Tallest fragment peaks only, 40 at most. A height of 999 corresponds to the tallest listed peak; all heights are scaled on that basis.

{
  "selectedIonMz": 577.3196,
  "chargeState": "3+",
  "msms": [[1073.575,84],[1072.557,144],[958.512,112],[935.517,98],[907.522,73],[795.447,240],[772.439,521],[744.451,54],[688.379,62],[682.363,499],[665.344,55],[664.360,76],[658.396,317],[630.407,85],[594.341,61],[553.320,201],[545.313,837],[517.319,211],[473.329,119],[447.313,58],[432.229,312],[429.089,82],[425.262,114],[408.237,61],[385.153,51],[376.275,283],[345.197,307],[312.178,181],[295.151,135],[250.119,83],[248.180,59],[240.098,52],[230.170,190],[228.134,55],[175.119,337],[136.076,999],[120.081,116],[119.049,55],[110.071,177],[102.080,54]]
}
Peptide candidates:
  (+229.16)-N(+0.98)SLINYLEQIHR - 0.99
Modifications: a TMT 6/10/11-plex tag on the N-terminus and deamidation on N1 | Elemental formula: C74[13C]4H125N20[15N]O23 | Calculated mass: 1728.9362 Da | Error: +0.5 ppm | Explained intensity: 78% | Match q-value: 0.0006 | Taxon: Rattus norvegicus
Identified fragments:
  175.119 y1+ +R
  312.178 y2+ +H
  425.262 y3+ +I
  553.320 y4+ +Q
  682.363 y5+ +E
  795.447 y6+ +L
  958.512 y7+ +Y
  1072.557 y8+ +N
  345.197 b1+ +(+229.16)-N(+0.98)
  432.229 b2+ +S
  545.313 b3+ +L
  658.396 b4+ +I
  772.439 b5+ +N
  295.151 y2-NH3+
  408.237 y3-NH3+
  517.319 a3+
  228.134 int IN
  110.071 immonium H
  136.076 immonium Y
  230.170 intact tag

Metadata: Source species: Rattus norvegicus. Conditions of this sample: strain: INS-1E; material: cell lysate; medium: Krebs-Ringer bicarbonate HEPES buffer; multiplexed conditions: high glucose 16.7 mM and low glucose 2.5 mM at 5, 30 and 60 min. The peptides result from digestion with trypsin. Instrument used: LTQ Orbitrap Elite.